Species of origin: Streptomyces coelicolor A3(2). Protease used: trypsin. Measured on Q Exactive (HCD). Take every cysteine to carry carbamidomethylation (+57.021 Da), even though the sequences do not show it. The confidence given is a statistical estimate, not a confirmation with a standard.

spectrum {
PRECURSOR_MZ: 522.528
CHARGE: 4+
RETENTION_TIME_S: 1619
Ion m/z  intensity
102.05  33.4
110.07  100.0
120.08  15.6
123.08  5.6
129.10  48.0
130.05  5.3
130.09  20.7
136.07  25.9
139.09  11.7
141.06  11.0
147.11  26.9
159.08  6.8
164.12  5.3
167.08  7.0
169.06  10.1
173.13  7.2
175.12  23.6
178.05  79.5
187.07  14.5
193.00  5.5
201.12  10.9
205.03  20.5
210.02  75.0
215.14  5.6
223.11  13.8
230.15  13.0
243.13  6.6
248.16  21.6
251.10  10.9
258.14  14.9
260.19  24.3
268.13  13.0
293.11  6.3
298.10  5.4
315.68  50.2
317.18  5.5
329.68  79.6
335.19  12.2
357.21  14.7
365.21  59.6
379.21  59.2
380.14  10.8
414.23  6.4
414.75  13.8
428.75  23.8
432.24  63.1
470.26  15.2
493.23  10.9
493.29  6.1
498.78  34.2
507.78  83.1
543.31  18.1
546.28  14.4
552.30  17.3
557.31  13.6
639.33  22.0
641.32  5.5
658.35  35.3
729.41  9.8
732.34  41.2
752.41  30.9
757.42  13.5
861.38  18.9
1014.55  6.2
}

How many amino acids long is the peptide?
Its length is 19 residues.

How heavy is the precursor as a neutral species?
Evaluating 4 × (m/z − 1.00728) gives 2086.083 Da.

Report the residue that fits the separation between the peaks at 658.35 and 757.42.
With a residue mass of 99.07, valine (V) matches the gap of 99.07.

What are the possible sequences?
HNRIHVVTGVIEGENPSTK [very strong, 99%]

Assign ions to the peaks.
y1	147.11
y2	248.16
y3	335.19
y4	432.24
y5	546.28
y7	732.34
y8	861.38
b5	658.35
b5^2	329.68
b6	757.42
b6^2	379.21
b7^2	428.75
b9	1014.55
b9^2	507.78
b10^2	557.31
y1-H2O	129.10
y1-NH3	130.09
y2-H2O	230.15
y3-H2O	317.18
y4-H2O	414.23
b5-NH3	641.32
b8-H2O^2	470.26
b9-H2O^2	498.78
internal TG-H2O	141.06
internal TG	159.08
internal EG-H2O	169.06
internal VT-CO	173.13
internal EG	187.07
internal VT	201.12
internal IE-CO	215.14
internal IE	243.13
internal VTG	258.14
internal VVTG	357.21
imm. E	102.05
imm. H	110.07